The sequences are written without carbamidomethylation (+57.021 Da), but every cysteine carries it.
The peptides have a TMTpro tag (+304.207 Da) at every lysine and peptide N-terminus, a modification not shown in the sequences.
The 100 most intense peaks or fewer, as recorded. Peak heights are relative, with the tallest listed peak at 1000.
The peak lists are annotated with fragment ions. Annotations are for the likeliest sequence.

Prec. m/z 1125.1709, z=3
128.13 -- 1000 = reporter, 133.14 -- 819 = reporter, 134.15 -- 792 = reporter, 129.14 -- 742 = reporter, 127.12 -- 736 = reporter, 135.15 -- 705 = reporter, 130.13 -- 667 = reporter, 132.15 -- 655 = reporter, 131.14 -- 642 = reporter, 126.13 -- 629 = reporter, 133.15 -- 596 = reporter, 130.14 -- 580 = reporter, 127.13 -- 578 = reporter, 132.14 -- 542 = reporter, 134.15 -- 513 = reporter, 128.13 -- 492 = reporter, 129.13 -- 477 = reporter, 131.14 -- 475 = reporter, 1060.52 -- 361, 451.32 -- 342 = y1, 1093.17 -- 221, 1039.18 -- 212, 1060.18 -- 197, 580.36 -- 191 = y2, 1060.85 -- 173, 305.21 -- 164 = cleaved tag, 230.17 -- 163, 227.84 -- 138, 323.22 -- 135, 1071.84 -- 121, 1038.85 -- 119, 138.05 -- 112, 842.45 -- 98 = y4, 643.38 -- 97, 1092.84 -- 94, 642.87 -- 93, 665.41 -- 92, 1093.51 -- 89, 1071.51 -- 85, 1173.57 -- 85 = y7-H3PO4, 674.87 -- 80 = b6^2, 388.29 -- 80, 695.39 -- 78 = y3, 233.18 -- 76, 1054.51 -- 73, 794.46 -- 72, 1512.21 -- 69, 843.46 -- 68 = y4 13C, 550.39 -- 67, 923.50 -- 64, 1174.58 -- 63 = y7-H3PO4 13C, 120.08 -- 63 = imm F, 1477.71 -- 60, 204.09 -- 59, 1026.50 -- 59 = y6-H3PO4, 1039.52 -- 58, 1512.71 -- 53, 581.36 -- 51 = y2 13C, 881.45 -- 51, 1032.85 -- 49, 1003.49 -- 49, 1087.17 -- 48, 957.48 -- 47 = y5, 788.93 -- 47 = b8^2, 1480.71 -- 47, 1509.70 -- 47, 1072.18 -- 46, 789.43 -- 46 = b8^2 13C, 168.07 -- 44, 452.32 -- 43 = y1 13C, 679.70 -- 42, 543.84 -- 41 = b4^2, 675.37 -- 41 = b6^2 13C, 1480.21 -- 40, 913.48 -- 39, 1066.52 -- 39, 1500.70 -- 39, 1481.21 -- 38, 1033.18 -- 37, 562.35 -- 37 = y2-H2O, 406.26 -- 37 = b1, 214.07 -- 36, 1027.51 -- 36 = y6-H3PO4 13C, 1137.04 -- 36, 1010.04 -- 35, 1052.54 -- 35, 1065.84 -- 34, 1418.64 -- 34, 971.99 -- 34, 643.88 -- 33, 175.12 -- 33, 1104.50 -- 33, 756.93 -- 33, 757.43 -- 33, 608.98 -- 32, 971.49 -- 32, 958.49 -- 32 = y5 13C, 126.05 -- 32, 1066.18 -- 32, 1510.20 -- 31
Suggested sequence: TKFTM(ox)DLDS(ph)DEDFS(ph)DFDEK
Estimated confidence: 99%
Modifications: oxidation on M5, phosphorylation on S9 and phosphorylation on S14 | Molecular formula: C122[13C]21H218N24[15N]6O56P2S | Share of listed intensity explained: 75% | Cleavages seen: 9 of 18 | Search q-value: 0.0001 | Organism: Homo sapiens | Measured neutral mass: 3372.491 Da

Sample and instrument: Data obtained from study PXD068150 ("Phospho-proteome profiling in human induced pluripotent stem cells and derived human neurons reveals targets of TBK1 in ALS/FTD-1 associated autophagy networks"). Sample: Homo sapiens. The sample: method: TMTpro 18-plex, Orbitrap HCD MS2. The digestion used trypsin. The spectra were recorded with HCD fragmentation.